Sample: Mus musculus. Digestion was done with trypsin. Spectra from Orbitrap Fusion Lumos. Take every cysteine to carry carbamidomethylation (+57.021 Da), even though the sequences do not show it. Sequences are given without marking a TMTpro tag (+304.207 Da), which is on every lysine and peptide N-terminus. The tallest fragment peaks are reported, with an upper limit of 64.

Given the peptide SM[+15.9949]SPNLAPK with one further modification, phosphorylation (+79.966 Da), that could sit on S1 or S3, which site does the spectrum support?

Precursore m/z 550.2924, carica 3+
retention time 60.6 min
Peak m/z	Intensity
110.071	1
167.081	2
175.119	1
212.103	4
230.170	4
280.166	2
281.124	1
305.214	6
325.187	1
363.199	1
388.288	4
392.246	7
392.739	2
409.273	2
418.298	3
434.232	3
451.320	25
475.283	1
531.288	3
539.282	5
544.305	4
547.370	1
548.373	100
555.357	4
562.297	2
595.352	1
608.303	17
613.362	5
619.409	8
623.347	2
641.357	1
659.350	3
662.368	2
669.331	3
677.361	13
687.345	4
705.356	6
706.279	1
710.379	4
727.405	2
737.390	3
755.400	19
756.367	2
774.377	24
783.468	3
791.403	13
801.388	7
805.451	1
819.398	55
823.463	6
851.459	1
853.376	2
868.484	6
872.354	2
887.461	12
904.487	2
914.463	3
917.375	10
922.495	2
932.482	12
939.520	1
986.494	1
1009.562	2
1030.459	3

SM[+15.9949]S[+79.9663]PNLAPK, modified at S3. A fit to b1+ at 392.246 and b2+ at 539.282 is obtained with S3 and not with S1.

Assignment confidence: 0.99
Peaks accounted for:
212.103 → internal PN
305.214 → tag ion
325.187 → internal PNL
392.246 → b1+
451.320 → y1+
475.283 → b2-CH4SO+
539.282 → b2+
548.373 → y2+
608.303 → b3-H3PO4+
619.409 → y3+
705.356 → b4-H3PO4+
706.279 → b3+
819.398 → b5-H3PO4+
853.376 → b5-CH4SO+
917.375 → b5+
932.482 → b6-H3PO4+
1030.459 → b6+